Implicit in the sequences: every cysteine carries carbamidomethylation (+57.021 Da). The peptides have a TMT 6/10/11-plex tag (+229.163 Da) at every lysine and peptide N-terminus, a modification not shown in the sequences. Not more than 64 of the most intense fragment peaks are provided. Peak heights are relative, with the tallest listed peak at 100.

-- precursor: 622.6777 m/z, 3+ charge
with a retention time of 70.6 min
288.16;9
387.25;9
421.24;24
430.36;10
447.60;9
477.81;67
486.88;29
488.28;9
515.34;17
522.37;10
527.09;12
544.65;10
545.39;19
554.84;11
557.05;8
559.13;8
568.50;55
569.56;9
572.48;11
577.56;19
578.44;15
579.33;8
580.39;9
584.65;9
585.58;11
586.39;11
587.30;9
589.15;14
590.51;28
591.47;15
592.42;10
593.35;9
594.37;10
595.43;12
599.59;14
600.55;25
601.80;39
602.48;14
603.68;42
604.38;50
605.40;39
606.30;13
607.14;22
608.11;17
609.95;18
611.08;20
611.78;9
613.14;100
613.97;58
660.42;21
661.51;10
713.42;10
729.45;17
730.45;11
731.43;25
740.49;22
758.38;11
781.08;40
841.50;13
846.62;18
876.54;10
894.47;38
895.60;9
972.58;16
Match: QTAEVTIYAN[+0.9840]GTVIR
Confidence: almost certain, 99%
Could also be: -
Modified residues: deamidation on N10; Elemental formula: C79[13C]4H137N20[15N]O27; Error: +0.8 ppm; Bonds covered: 9 of 14; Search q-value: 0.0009; Order not shown by the fragments: Q1-V5, T6-I7
Fragment ions: 477.81 b7-H2O^2; 568.50 b8^2; 603.68 b9^2; 781.08 b13-H2O^2; 894.47 y8; 486.88 b7^2; 731.43 y7; 740.49 b12^2 or b5-H2O; 660.42 y6; 545.39 y5; 846.62 b14^2; 972.58 b7; 841.50 b6-H2O; 758.38 b5; 554.84 y10^2; 288.16 y2; 387.25 y3; 488.28 y4; 895.60 y8 M+1

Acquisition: organism=Synechococcus elongatus PCC 7942 = FACHB-805. Conditions of this sample: strain: PCC 7942; time: dawn; extract: insoluble pellet fraction. enzyme=trypsin. Spectra were recorded on Orbitrap Fusion Lumos using CID fragmentation. Fragment masses are of low resolution, good to about 0.5 m/z.